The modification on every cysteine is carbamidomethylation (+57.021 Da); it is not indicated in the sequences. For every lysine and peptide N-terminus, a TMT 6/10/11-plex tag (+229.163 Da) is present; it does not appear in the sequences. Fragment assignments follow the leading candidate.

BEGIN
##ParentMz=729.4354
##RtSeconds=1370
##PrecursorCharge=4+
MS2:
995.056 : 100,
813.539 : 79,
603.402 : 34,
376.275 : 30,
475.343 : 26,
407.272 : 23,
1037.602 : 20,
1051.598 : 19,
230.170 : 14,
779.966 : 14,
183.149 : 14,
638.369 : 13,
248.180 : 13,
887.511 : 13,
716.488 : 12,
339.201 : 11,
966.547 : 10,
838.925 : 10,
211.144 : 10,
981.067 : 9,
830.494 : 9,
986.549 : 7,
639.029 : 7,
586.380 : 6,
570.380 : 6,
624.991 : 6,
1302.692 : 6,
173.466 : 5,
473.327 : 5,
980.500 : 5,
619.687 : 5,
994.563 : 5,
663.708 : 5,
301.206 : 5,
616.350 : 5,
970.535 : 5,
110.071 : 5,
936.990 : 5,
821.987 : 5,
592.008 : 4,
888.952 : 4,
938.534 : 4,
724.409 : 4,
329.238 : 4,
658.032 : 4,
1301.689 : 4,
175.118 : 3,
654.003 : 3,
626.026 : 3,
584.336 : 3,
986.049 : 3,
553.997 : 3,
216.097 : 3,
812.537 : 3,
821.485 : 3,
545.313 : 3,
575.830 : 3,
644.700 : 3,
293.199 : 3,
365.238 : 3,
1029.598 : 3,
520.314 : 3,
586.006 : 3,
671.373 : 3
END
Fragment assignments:
| m/z | ion |
|---|---|
| 110.07 | imm. H |
| 183.15 | int IP-28 |
| 211.14 | int IP |
| 216.10 | int TN |
| 230.17 | intact tag |
| 329.24 | b1 |
| 339.20 | int PLQ |
| 376.28 | y1 |
| 407.27 | y5^2 |
| 475.34 | y2 |
| 520.31 | b13^3 |
| 545.31 | b3 |
| 554.00 | b14^3 |
| 575.83 | b9^2 |
| 586.38 | y3-17 |
| 592.01 | b15^3 |
| 603.40 | y3 |
| 616.35 | b4 |
| 644.70 | b17^3 |
| 663.71 | b18^3 |
| 716.49 | y4 |
| 779.97 | b13^2 |
| 813.54 | y5 |
| 821.49 | b14-18^2 |
| 821.99 | b14-18^2 M+1 |
| 830.49 | b14^2 |
| 887.51 | b15^2 |
| 966.55 | b17^2 |
| 986.05 | b18-18^2 |
| 986.55 | b18-17^2 |
| 995.06 | b18^2 |
| 1051.60 | b19^2 |
Peptide: VSEALHAGRPVIVTNTGGIPLQVK, probability 0.99
Mods: only the fixed ones
Formula: C125[13C]8H226N34[15N]2O36
Calculated mass: 2913.7170 Da
Bonds covered: 14 of 23
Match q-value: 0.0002
Protein: Trehalose synthase-like protein (CTHT_0019540, G0S338)
Neutral mass: 2913.712 Da
Stretches of unproven order: S2-E3, L5-R9, P10-V13, T16-G17

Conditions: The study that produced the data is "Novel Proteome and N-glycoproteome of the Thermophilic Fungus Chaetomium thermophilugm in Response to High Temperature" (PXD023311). The sample material stems from Thermochaetoides thermophila. Experimental condition: strain: CGMCC 3.17990; material: mycelium; medium: CCM medium; time: 3 days growth; temperature: 30, 50 and 55 °C mixed in one TMT set; fraction: 9. Peptides were produced with trypsin as the protease. The instrument was Q Exactive Plus, and the fragmentation method was HCD.